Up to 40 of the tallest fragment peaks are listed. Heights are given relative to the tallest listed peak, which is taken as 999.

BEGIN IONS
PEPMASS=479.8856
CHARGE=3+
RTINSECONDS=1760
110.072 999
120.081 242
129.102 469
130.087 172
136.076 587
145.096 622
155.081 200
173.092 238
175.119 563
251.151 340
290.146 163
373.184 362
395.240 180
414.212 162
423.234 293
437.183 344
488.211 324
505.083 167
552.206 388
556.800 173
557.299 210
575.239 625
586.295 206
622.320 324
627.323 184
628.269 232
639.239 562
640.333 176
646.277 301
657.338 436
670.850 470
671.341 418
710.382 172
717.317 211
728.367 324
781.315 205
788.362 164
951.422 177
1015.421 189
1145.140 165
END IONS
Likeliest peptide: TALHYAAASDM(ox)DR
Conf.: 99%
Alternative assignments: none found
Modified residues: oxidation on M11
Explained intensity: 71%
Protein: Serine/threonine-protein phosphatase 6 regulatory ankyrin repeat subunit B (ANKRD44, Q8N8A2)
Organism: Homo sapiens
Precursor neutral mass: 1436.635 Da
Residues the ladder does not order: T1-A2, L3-H4
Fragment annotation: 175.119 is y1; 290.146 is y2; 437.183 is y3; 552.206 is y4; 639.239 is y5; 781.315 is y7; 1015.421 is y9; 173.092 is b2; 423.234 is b4; 586.295 is b5; 657.338 is b6; 728.367 is b7; 373.184 is y3-64; 488.211 is y4-64; 575.239 is y5-64; 646.277 is y6-64; 717.317 is y7-64; 951.422 is y9-64; 155.081 is b2-18; 145.096 is a2; 395.240 is a4; 251.151 is int(LH); 414.212 is int(LHY); 110.072 is immonium H; 136.076 is immonium Y

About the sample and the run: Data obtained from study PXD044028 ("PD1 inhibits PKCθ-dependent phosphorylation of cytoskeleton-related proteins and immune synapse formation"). This sample is of Homo sapiens origin. The study asks which intracellular pathways PD1 engagement targets in primary human T cells, using phosphoproteomics and PKCθ co-immunoprecipitation. These runs are PKCθ immunoprecipitates from CD4 T cells triggered with TCR-stimulatory beads carrying PDL1 (PD1 triggering) or a control protein (TACI). Sample details: material: primary CD4 T cells; extract: anti-PKCθ immunoprecipitation. The digesting enzyme was trypsin.